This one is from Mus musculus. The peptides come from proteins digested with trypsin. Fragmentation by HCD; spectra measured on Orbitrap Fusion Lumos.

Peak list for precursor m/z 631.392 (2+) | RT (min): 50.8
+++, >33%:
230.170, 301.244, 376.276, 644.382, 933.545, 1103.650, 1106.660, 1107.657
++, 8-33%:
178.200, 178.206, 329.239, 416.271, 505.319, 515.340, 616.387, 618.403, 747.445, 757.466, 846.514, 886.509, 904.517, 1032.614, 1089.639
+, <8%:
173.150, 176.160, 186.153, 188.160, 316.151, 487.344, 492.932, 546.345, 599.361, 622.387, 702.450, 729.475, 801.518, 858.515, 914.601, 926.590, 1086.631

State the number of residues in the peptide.
7 residues long.

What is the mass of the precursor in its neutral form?
Mass (neutral) 1260.769 Da, computed as (m/z − 1.00728) × 2.

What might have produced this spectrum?
[TMT6plex]-VSVEIEK[TMT6plex]
Reliability: 90%

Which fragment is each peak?
376.276 [y1] | 505.319 [y2] | 618.403 [y3] | 747.445 [y4] | 846.514 [y5] | 933.545 [y6] | 329.239 [b1] | 416.271 [b2] | 515.340 [b3] | 644.382 [b4] | 757.466 [b5] | 886.509 [b6] | 301.244 [a1] | 487.344 [a3] | 616.387 [a4] | 729.475 [a5] | 858.515 [a6] | 622.387 [p-18(2+)] | 316.151 [internal-SVE] | 230.170 [whole tag]

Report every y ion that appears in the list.
y1, y2, y3, y4, y5 and y6.

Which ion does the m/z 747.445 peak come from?
The signal at m/z 747.445 is annotated y4: the last 4 residues (EIEK), charge 1+.

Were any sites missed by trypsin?
No missed sites.

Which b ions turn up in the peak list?
b1, b2, b3, b4, b5 and b6.